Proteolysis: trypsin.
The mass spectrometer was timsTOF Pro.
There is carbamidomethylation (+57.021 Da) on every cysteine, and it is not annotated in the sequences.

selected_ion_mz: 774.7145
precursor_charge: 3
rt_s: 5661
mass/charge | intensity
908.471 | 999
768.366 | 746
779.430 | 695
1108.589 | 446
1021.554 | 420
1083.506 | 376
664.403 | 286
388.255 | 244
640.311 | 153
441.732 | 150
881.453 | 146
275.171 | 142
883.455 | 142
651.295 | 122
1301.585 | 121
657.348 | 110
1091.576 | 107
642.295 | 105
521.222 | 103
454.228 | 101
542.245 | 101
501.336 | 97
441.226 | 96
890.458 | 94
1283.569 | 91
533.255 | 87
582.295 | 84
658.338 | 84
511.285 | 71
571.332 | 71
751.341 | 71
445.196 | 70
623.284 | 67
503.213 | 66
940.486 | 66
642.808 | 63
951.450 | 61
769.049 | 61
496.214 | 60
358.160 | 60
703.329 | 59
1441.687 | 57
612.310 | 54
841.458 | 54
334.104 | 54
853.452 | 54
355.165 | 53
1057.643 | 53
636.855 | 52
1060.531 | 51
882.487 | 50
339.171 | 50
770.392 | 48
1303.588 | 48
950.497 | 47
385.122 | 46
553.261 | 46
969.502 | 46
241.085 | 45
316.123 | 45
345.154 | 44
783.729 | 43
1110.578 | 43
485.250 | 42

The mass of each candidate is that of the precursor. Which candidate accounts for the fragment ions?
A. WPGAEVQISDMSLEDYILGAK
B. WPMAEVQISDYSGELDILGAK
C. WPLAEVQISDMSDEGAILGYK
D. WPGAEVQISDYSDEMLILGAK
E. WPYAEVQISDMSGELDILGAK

WPGAEVQISDMSLEDYILGAK, option A. Counting the matched b and y ions gives 15 for A, 3 for B, 1 for C, 8 for D and 3 for E.

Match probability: 0.99
Peak assignments:
- 275.171: y3
- 358.160: internal LED
- 388.255: y4
- 445.196: internal SLED
- 454.228: internal PGAEV
- 501.336: y5
- 511.285: y9^2
- 521.222: internal LEDY
- 612.310: a6
- 640.311: b6
- 664.403: y6
- 751.341: b7-NH3
- 768.366: b7
- 769.049: prec-NH3^3
- 779.430: y7
- 853.452: a8
- 881.453: b8
- 890.458: y8-H2O
- 908.471: y8
- 951.450: b9-NH3
- 1021.554: y9
- 1083.506: b10
- 1108.589: y10
- 1283.569: b12-H2O
- 1301.585: b12
- 1441.687: y13